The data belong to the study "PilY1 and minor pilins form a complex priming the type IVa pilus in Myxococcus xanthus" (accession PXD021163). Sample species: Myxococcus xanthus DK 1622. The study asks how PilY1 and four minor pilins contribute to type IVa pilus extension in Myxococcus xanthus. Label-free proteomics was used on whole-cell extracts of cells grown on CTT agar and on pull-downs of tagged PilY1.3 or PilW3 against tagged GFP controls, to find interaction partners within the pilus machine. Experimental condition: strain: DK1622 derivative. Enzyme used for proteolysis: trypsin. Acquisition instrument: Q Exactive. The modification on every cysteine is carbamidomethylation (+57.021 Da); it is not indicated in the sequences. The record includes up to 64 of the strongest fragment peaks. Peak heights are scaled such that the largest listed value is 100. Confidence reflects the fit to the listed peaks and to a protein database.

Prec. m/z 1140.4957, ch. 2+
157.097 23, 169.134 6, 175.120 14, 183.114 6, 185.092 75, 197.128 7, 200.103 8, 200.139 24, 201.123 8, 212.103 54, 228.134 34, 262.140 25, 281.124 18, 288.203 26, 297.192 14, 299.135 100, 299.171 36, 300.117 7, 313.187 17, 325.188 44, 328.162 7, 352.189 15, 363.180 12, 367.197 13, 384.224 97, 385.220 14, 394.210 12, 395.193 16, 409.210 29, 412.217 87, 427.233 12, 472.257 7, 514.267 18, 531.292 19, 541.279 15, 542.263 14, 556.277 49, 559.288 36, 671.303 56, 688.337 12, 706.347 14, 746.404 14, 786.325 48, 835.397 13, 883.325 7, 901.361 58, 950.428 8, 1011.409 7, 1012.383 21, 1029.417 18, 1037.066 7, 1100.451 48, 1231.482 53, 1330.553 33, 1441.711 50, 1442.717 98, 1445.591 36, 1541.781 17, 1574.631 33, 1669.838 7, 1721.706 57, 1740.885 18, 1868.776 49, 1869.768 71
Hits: {"SPNIFFEDVMAQDDDFFDK": "99%"}
PTMs: none
Formula: C103H142N22O35S
Precursor mass error: +1.7 ppm
Matched intensity: 76%
Backbone bonds with an ion: 16 of 18
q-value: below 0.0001
Taxon: Myxococcus xanthus
Fragment ions: 299.135 [b3], 384.224 [a4], 412.217 [b4], 185.092 [b2], 1869.768 [y15 isotope], 901.361 [y7], 1721.706 [y14], 671.303 [y5], 212.103 [int(PN)], 1231.482 [y10], 1868.776 [y15], 556.277 [y4], 786.325 [y6], 1100.451 [y9], 325.188 [int(PNI)], 1445.591 [y12], 559.288 [b5], 228.134 [int(NI)], 1574.631 [y13], 1330.553 [y11], 409.210 [y3], 262.140 [y2], 200.139 [int(NI-CO)], 157.097 [a2], 1012.383 [y8-NH3], 531.292 [a5], 1029.417 [y8], 281.124 [b3-H2O], 395.193 [b4-NH3], 541.279 [b5-H2O], 542.263 [b5-NH3], 706.347 [b6], 835.397 [b7], 688.337 [b6-H2O], 394.210 [b4-H2O], 200.103 [int(AQ)], 950.428 [b8], 472.257 [int(PNIF)], 1011.409 [y8-H2O]